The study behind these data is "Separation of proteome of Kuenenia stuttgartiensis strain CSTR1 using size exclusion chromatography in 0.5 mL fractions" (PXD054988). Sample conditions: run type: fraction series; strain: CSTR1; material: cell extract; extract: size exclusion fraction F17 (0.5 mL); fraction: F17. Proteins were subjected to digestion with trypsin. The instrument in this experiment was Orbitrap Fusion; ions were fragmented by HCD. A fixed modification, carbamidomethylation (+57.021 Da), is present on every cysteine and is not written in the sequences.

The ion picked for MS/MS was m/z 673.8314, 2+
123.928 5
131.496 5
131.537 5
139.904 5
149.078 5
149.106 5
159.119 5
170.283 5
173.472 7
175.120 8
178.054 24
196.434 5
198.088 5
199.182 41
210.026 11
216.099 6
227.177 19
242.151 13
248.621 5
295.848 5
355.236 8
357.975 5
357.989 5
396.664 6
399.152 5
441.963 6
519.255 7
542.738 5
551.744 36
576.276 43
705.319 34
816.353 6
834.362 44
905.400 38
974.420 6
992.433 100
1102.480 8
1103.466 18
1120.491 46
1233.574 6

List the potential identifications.
ILQSAEEGGSAER
Chance of being right: 99%

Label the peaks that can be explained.
175.120	y1+
198.088	int QS-H2O
199.182	a2+
216.099	int QS
227.177	b2+
242.151	int LQ
355.236	b3+
519.255	y5+
551.744	y11-H2O++
576.276	y6+
705.319	y7+
816.353	y8-H2O+
834.362	y8+
905.400	y9+
974.420	y10-H2O+
992.433	y10+
1102.480	y11-H2O+
1103.466	y11-NH3+
1120.491	y11+
1233.574	y12+

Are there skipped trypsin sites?
No missed sites.

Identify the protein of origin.
ATP-dependent 6-phosphofructokinase (pfk, A0A2C9CGC6, Kuenenia stuttgartiensis), residues 285 to 297; number of other genes with the same peptide: 1.

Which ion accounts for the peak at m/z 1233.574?
m/z 1233.574 represents y12+, namely the last 12 residues (LQSAEEGGSAER), charge 1+.